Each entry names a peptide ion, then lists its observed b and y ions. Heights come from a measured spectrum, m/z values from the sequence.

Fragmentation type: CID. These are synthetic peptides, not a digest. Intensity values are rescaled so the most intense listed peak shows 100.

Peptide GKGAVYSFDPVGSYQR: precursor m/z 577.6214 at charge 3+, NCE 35
175.119 1 y1
186.124 1 b2
207.129 1 b5²⁺
233.624 1 y3²⁺
243.145 1 b3
277.140 1 y4²⁺
303.178 2 y2
305.651 1 y5²⁺
314.182 1 b4
332.177 1 b7²⁺
355.185 1 y6²⁺
403.711 82 y7²⁺
405.711 1 b8²⁺
413.251 12 b5
461.225 14 y8²⁺
463.224 15 b9²⁺
466.241 6 y3
511.751 7 b10²⁺
534.759 3 y9²⁺
553.273 14 y4
561.285 27 b11²⁺
589.796 4 b12²⁺
610.294 100 y5
633.312 4 b13²⁺
659.807 9 y11²⁺
663.346 5 b7
709.341 16 y12²⁺
709.363 16 y6
714.843 2 b14²⁺
773.370 1 y14²⁺
778.873 3 b15²⁺
806.416 31 y7
810.414 11 b8
837.418 1 y15²⁺
921.442 5 y8
925.441 48 b9
1022.494 3 b10
1068.511 1 y9
1121.563 2 b11
1155.543 1 y10
1178.584 1 b12
1265.616 1 b13

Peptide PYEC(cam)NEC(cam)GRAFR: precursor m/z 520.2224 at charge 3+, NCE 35
175.119 2 y1
197.116 1 y3²⁺
261.123 12 b2
275.166 2 y4²⁺
322.187 1 y2
383.693 11 y6²⁺
390.166 7 b3
393.224 2 y3
448.214 7 y7²⁺
505.235 10 y8²⁺
549.326 3 y4
550.197 3 b4
583.721 4 b9²⁺
585.251 39 y9²⁺
606.347 1 y5
619.240 1 b10²⁺
649.772 93 y10²⁺
692.774 2 b11²⁺
731.304 100 y11²⁺
766.378 2 y6
793.282 4 b6
895.420 1 y7
953.313 1 b7
1010.334 1 b8
1166.435 1 b9
1169.494 1 y9

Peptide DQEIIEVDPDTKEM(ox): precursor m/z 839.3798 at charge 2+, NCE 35
244.093 2 b2
295.096 2 y2
373.135 15 b3
423.191 7 y3
426.176 1 y7²⁺
486.219 27 b4
524.238 12 y4
540.232 1 y9²⁺
599.304 21 b5
639.265 4 y5
653.316 1 y11²⁺
692.336 1 b12²⁺
717.837 2 y12²⁺
728.346 29 b6
736.318 100 y6
756.857 4 b13²⁺
827.415 45 b7
851.345 64 y7
942.441 29 b8
950.414 35 y8
1039.494 1 b9
1079.456 56 y9
1154.521 2 b10
1192.540 40 y10
1255.569 6 b11
1305.624 8 y11
1383.664 5 b12
1434.667 3 y12
1512.706 20 b13

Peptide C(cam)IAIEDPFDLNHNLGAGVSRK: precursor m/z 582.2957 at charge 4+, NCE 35
245.161 4 y4²⁺
263.164 1 y8³⁺
274.122 43 b2
301.179 1 y9³⁺
303.214 1 y2
309.190 3 y6²⁺
337.701 3 y7²⁺
345.159 38 b3
384.879 2 y11³⁺
390.246 8 y3
394.243 2 y8²⁺
422.574 5 y12³⁺
451.264 3 y9²⁺
458.243 11 b4
460.916 6 y13³⁺
489.314 5 y4
509.939 7 y14³⁺
546.336 15 y5
576.815 5 y11²⁺
587.286 2 b5
633.357 20 y12²⁺
661.341 76 y18³⁺
674.394 10 y7
690.871 26 y13²⁺
702.313 23 b6
713.327 2 b12²⁺
722.715 8 y20³⁺
727.357 5 b20³⁺
764.405 19 y14²⁺
770.348 7 b13²⁺
787.478 1 y8
799.365 5 b7
812.931 81 y15²⁺
826.891 1 b14²⁺
855.401 4 b15²⁺
901.521 2 y9
919.431 2 b17²⁺
934.966 100 y17²⁺
946.434 1 b8
1027.027 1 y19²⁺
1038.580 1 y10
1061.461 1 b9
1152.623 1 y11
1174.545 1 b10
1265.707 1 y12
1288.588 1 b11

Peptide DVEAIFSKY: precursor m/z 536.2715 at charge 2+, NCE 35
182.081 35 y1
215.103 10 b2
272.642 1 y4²⁺
310.176 13 y2
329.184 1 y5²⁺
344.145 5 b3
397.208 11 y3
415.182 16 b4
429.224 3 y7²⁺
445.735 18 b8²⁺
478.758 1 y8²⁺
528.266 36 b5
544.277 21 y4
657.361 9 y5
675.335 13 b6
728.398 10 y6
762.367 17 b7
857.440 17 y7
890.462 100 b8

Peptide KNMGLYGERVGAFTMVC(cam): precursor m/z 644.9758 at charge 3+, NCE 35
216.107 1 b4²⁺
243.145 1 b2
278.117 4 y2
354.181 1 b6²⁺
374.186 1 b3
409.157 1 y3
431.207 1 b4
447.213 1 b8²⁺
510.205 2 y4
525.263 1 b9²⁺
544.291 1 b5
574.798 2 b10²⁺
603.308 1 b11²⁺
613.786 1 y11²⁺
638.827 1 b12²⁺
657.273 1 y5
695.318 1 y12²⁺
712.361 6 b13²⁺
728.311 1 y6
751.860 1 y13²⁺
762.885 7 b14²⁺
785.332 1 y7
828.405 32 b15²⁺
845.891 1 y15²⁺
877.939 100 b16²⁺
884.400 1 y8
893.419 1 b8
902.913 1 y16²⁺
1040.502 1 y9
1049.520 1 b9
1148.588 1 b10
1205.609 1 b11
1389.629 1 y12